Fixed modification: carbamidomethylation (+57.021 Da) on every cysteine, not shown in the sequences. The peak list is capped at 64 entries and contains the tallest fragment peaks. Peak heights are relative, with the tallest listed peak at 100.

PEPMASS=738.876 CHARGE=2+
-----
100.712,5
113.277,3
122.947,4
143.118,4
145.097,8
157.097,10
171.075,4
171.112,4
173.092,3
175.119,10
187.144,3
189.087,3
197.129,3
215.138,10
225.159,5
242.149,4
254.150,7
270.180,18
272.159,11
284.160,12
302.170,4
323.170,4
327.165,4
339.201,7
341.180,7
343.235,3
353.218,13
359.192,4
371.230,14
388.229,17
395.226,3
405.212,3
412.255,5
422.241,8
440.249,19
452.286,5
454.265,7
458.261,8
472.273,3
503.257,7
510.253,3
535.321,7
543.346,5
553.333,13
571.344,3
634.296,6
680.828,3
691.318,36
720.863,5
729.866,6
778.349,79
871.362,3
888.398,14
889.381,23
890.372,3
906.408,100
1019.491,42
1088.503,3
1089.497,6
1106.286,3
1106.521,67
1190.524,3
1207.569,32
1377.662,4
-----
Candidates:
- VGLTSIQSGMDNVR | 99%
Modified residues: none; Formula: C60H105N19O22S; Calculated mass: 1475.7402 Da; Matched intensity: 85%; Organism: Marchantia polymorpha; Observed mass: 1475.737 Da
Fragment annotation:
- y1, 175.119
- y3, 388.229
- y4, 503.257
- y5, 634.296
- y6, 691.318
- y7, 778.349
- y8, 906.408
- y9, 1019.491
- y9^2+, 510.253
- y10, 1106.521
- y11, 1207.569
- b2, 157.097
- b3, 270.180
- b4, 371.230
- b5, 458.261
- b6, 571.344
- y8-18, 888.398
- y8-17, 889.381
- y10-18, 1088.503
- y10-17, 1089.497
- y13-17^2+, 680.828
- b4-18, 353.218
- b5-18, 440.249
- b6-18, 553.333
- a4, 343.235
- a6, 543.346
- prec-18^2+, 729.866
- int. GL-28, 143.118
- int. TS-18, 171.075
- int. GL, 171.112
- int. LT-28, 187.144
- int. TS, 189.087
- int. LT-18, 197.129
- int. LT, 215.138
- int. IQ, 242.149
- int. GLT-18, 254.150
- int. GLT, 272.159
- int. LTS-18, 284.160
- int. LTS, 302.170
- int. GLTS, 359.192

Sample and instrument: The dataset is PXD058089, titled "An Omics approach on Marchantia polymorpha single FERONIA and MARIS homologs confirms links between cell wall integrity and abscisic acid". The origin of the sample is Marchantia polymorpha. Experimental condition: run type: fraction series; material: thallus with rhizoids; pooled conditions: Tak-1, Tak-2, Mpfer-1, Mpmri-1; extract: strong cation exchange fractionation; fraction: SCX fraction 7. Protease used: trypsin. Instrument used: Q Exactive Plus. Fragmentation used: HCD.